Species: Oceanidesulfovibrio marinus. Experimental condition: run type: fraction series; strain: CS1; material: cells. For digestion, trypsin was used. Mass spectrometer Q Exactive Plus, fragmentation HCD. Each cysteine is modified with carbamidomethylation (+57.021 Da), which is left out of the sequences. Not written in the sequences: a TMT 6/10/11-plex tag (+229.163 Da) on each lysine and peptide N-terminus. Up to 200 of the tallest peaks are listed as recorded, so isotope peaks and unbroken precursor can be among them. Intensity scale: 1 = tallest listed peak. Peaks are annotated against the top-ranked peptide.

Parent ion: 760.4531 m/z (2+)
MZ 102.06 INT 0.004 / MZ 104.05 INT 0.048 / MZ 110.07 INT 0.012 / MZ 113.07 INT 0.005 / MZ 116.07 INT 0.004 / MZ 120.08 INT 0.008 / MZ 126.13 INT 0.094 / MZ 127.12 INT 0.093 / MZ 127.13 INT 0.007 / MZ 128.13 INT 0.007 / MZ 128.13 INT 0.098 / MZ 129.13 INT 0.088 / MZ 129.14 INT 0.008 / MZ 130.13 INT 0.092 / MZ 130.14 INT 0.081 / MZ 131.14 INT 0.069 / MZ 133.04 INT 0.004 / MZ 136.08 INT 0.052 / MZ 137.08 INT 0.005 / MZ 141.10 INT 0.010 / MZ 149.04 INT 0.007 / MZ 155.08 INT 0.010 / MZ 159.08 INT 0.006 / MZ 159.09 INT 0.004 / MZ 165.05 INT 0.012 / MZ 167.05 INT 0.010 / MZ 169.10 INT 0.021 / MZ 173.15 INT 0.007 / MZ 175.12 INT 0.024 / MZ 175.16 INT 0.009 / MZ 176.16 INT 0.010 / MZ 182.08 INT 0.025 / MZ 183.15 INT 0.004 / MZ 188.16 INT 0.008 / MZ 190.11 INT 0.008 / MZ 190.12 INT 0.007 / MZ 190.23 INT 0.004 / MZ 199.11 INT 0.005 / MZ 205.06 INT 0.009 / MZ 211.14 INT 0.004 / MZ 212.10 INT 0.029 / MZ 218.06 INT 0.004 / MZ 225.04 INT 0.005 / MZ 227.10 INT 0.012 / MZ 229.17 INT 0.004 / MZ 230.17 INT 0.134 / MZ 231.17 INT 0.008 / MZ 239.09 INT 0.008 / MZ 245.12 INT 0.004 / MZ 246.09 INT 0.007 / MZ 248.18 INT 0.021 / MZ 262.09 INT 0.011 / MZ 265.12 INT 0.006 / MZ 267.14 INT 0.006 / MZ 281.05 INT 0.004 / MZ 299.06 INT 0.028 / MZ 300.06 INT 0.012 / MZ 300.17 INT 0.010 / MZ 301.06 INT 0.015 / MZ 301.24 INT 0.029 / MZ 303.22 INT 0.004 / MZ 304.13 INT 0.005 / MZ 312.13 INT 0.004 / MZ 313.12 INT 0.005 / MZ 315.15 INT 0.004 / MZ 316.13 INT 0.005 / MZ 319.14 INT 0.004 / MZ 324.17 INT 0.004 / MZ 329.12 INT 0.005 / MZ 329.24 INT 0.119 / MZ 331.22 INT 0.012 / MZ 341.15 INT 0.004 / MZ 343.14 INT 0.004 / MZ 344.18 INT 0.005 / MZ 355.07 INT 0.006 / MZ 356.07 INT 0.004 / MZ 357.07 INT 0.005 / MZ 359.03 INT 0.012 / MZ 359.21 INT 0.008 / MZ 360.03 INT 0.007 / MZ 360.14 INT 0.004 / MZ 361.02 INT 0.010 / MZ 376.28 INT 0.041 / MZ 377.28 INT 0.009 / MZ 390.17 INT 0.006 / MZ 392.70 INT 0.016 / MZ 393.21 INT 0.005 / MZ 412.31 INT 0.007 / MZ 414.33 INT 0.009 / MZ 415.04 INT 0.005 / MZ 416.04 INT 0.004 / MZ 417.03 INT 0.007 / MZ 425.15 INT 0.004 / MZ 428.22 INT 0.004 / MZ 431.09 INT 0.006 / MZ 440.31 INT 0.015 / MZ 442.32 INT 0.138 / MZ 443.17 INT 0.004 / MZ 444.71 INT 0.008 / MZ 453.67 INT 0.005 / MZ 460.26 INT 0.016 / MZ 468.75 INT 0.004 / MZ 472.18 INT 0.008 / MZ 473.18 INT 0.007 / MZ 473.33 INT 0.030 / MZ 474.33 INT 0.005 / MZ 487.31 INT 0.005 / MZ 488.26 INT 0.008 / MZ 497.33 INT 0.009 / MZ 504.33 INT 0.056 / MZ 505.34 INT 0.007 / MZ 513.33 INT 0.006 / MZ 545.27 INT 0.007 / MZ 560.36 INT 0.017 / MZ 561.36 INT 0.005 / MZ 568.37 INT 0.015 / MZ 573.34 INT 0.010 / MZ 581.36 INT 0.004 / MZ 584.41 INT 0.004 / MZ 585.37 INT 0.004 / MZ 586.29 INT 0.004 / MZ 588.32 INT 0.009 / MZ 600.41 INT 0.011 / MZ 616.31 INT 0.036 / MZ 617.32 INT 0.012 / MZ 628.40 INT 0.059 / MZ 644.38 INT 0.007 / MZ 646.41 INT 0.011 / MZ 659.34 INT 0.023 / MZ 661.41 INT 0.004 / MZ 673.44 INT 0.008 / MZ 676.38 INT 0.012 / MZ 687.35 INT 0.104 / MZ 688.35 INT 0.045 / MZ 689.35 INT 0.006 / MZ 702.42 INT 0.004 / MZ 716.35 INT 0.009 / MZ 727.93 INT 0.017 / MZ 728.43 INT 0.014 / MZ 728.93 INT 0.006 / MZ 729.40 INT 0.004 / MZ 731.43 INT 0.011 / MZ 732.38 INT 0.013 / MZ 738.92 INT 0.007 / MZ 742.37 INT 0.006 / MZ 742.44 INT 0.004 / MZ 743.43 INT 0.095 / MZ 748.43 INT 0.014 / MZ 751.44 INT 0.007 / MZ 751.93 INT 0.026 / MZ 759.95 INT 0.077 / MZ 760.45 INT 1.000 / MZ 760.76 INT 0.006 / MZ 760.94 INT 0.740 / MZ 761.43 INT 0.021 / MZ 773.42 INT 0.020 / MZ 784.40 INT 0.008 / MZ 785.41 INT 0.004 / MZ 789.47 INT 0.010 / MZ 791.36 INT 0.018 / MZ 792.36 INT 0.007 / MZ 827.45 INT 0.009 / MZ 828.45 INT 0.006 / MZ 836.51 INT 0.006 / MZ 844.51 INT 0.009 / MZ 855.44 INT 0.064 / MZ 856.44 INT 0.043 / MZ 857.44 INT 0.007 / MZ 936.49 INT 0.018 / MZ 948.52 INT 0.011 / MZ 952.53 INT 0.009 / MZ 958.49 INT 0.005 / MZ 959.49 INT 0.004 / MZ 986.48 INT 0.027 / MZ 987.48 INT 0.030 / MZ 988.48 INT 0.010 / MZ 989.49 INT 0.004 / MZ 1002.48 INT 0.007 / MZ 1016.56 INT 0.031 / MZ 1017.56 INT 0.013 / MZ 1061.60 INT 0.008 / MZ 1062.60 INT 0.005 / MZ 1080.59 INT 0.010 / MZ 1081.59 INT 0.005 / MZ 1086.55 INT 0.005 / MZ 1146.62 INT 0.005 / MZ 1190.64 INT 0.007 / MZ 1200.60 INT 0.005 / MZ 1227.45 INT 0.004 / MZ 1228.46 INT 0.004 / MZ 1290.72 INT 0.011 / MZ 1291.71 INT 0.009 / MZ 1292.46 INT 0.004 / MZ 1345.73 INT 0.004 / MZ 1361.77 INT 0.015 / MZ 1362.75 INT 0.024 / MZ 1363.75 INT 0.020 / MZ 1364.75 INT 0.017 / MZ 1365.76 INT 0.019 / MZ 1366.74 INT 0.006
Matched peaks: 376.28 -> y1+; 504.33 -> y2+; 676.38 -> y4+; 789.47 -> y5+; 952.53 -> y6+; 1080.59 -> y8+; 440.31 -> b2+; 497.33 -> b3+; 568.37 -> b4+; 731.43 -> b5+; 844.51 -> b6+; 1016.56 -> b8+; 487.31 -> y2-NH3+; 412.31 -> a2+; 751.44 -> precursor-H2O++; 751.93 -> precursor-NH3++; 760.45 -> precursor++; 136.08 -> immonium Y; 230.17 -> cleaved tag; 126.13 -> reporter ion; 127.12 -> reporter ion; 127.13 -> reporter ion; 128.13 -> reporter ion; 128.13 -> reporter ion; 129.13 -> reporter ion; 129.14 -> reporter ion; 130.13 -> reporter ion; 130.14 -> reporter ion; 131.14 -> reporter ion; 137.08 -> immonium Y 13C; 231.17 -> cleaved tag 13C; 377.28 -> y1+ 13C; 505.34 -> y2+ 13C; 1017.56 -> b8+ 13C; 1081.59 -> y8+ 13C
Best hit: PLGAYLGDQK
ID confidence: 0.70
Close rivals: none found